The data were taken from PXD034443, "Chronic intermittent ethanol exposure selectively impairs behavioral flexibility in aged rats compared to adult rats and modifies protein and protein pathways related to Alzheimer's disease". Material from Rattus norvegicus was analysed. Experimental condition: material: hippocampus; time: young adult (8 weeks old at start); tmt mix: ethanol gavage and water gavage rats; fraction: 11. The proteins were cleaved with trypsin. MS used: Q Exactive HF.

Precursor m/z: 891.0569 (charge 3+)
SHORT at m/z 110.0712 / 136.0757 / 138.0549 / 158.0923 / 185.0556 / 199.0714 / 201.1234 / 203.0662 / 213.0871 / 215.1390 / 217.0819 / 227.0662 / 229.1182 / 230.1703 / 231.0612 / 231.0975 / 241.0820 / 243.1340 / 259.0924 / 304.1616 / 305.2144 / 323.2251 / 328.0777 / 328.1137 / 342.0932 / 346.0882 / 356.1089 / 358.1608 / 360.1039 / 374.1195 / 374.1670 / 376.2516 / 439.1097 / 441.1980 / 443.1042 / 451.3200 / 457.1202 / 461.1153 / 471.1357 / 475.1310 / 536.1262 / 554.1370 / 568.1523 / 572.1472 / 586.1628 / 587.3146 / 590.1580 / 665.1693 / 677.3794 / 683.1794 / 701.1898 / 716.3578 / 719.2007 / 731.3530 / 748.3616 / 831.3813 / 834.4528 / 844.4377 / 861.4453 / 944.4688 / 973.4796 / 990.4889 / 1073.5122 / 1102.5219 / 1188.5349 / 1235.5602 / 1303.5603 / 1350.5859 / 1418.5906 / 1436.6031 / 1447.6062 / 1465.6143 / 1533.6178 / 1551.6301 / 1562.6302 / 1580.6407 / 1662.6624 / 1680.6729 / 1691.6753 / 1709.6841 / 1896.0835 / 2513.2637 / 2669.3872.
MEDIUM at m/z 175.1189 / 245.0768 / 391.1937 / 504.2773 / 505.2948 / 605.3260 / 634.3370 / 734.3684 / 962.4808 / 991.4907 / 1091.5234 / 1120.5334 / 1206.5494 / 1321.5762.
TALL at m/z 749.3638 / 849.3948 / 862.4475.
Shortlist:
1) (+304.21)-AEEDLEEDDDDELDETLSER (0.99)
Mods: a TMTpro tag on the N-terminus
Monoisotopic mass: 2670.1476 Da
Matched intensity: 90%
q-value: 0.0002
Observed mass: 2670.149 Da
Ion assignments: {"175.1189": "y1", "304.1616": "y2", "391.1937": "y3", "504.2773": "y4", "605.3260": "y5", "734.3684": "y6", "849.3948": "y7", "962.4808": "y8", "1091.5234": "y9", "1206.5494": "y10", "1321.5762": "y11", "1436.6031": "y12", "1551.6301": "y13", "1680.6729": "y14", "376.2516": "b1", "505.2948": "b2", "634.3370": "b3", "749.3638": "b4", "862.4475": "b5", "991.4907": "b6", "1120.5334": "b7", "1235.5602": "b8", "1350.5859": "b9", "1465.6143": "b10", "1580.6407": "b11", "1709.6841": "b12", "158.0923": "y1-NH3", "374.1670": "y3-NH3", "587.3146": "y5-H2O", "716.3578": "y6-H2O", "831.3813": "y7-H2O", "944.4688": "y8-H2O", "1073.5122": "y9-H2O", "1188.5349": "y10-H2O", "1303.5603": "y11-H2O", "1418.5906": "y12-H2O", "1533.6178": "y13-H2O", "1662.6624": "y14-H2O", "731.3530": "b4-H2O", "844.4377": "b5-H2O", "973.4796": "b6-H2O", "1102.5219": "b7-H2O", "1447.6062": "b10-H2O", "1562.6302": "b11-H2O", "1691.6753": "b12-H2O", "834.4528": "a5", "199.0714": "internal SE-H2O", "201.1234": "internal LS", "203.0662": "internal DD-CO", "213.0871": "internal ET-H2O", "215.1390": "internal TL", "217.0819": "internal SE", "227.0662": "internal ED-H2O", "229.1182": "internal DL", "231.0612": "internal DD", "231.0975": "internal ET", "241.0820": "internal EE-H2O", "243.1340": "internal LE", "245.0768": "internal ED", "259.0924": "internal EE", "342.0932": "internal EDD-H2O", "346.0882": "internal DDD", "356.1089": "internal EED-H2O", "358.1608": "internal EDL", "360.1039": "internal EDD", "374.1195": "internal EED", "461.1153": "internal DDDD", "475.1310": "internal EDDD", "305.2144": "cleaved tag"}